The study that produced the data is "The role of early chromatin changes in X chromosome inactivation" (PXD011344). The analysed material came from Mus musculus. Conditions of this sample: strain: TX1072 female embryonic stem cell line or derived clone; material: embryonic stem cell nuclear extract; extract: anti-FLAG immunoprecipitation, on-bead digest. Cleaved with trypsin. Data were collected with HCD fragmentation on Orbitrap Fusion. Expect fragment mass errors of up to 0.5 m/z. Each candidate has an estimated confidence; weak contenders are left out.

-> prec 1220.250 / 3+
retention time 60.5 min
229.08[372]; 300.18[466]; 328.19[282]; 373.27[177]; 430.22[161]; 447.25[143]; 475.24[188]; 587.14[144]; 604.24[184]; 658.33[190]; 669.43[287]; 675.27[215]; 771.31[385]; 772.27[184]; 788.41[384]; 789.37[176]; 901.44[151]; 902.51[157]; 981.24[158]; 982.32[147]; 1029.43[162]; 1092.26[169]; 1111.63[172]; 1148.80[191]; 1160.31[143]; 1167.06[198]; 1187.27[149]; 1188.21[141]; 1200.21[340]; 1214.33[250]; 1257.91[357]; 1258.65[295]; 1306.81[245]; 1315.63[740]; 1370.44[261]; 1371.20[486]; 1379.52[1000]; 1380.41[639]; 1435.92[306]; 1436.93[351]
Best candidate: GGNVFEALIQDDSEEEEEEEEN[Deamidated]RVLKPAKPEK, probability 0.20 or GGNVFEALIQDDSEEEEEEEENRVLKPAKPEK with an M+1 precursor, probability 0.15
Matched peaks, taking the likeliest candidate:
b3	229.08
a4	300.18
b4	328.19
y3	373.27
a5	447.25
b5	475.24
b6	604.24
b7-NH3	658.33
y6	669.43
b7	675.27
b8	788.41
b8 isotope	789.37
b9	901.44
b10	1029.43
y10-NH3 or y19-NH3++	1148.80
prec-H2O+++	1214.33
y21++	1257.91
y22-H2O++	1306.81
y22++	1315.63
y23++	1379.52
y24++	1435.92